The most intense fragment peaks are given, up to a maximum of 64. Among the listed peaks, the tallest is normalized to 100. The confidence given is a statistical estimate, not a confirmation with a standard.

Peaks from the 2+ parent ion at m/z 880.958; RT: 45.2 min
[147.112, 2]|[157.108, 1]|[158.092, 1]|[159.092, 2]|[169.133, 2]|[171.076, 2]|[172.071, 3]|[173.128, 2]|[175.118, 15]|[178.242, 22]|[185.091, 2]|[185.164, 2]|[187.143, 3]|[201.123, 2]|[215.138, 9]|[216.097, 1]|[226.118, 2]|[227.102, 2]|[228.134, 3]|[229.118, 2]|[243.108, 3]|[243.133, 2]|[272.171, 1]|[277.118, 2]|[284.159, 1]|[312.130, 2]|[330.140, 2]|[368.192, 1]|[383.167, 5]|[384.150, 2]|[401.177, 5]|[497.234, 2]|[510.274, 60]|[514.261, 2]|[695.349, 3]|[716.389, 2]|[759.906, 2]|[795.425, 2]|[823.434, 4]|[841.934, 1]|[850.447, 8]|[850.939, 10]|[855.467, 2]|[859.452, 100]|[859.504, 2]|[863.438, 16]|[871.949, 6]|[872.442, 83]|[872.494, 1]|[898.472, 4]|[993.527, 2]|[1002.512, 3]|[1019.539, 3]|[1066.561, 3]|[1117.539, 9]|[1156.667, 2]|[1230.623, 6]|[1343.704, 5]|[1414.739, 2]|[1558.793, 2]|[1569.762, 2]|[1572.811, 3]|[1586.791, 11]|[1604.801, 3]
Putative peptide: [+43.0058]-QASALIDRPAPFFER (prob. 0.90)
Modified residues: carbamylation on the N-terminus; Calculated mass: 1759.9006 Da; Matched intensity: 58%; Backbone bonds with an ion: 9 of 14
Assigned peaks: 157.108 -> y1-H2O; 158.092 -> y1-NH3; 172.071 -> b1; 175.118 -> y1; 201.123 -> ID-CO internal; 229.118 -> ID internal; 243.108 -> b2; 277.118 -> FE internal; 312.130 -> b3-H2O; 330.140 -> b3; 383.167 -> b4-H2O; 384.150 -> b4-NH3; 401.177 -> b4; 497.234 -> b5-NH3; 510.274 -> y8^2; 514.261 -> b5; 695.349 -> y5; 716.389 -> y12^2; 759.906 -> y13^2; 795.425 -> y14^2; 863.438 -> y7; 871.949 -> parent-H2O^2; 872.442 -> parent-NH3^2; 898.472 -> b8; 1002.512 -> y8-NH3; 1019.539 -> y8; 1066.561 -> b10; 1117.539 -> y9-NH3; 1230.623 -> y10-NH3; 1343.704 -> y11-NH3; 1414.739 -> y12-NH3; 1558.793 -> a14; 1569.762 -> b14-NH3; 1572.811 -> y14-NH3; 1586.791 -> b14

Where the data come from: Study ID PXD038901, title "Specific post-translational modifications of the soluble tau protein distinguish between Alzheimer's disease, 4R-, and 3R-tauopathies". Biological source: Homo sapiens. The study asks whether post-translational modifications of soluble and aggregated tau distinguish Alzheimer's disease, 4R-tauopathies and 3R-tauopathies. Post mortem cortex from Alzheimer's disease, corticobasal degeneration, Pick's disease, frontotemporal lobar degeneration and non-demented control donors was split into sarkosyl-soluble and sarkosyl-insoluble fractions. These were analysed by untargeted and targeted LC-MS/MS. Experimental condition: material: post mortem brain cortex. Cleavage enzyme: trypsin. MS instrument: Orbitrap Fusion Lumos | fragmentation: HCD.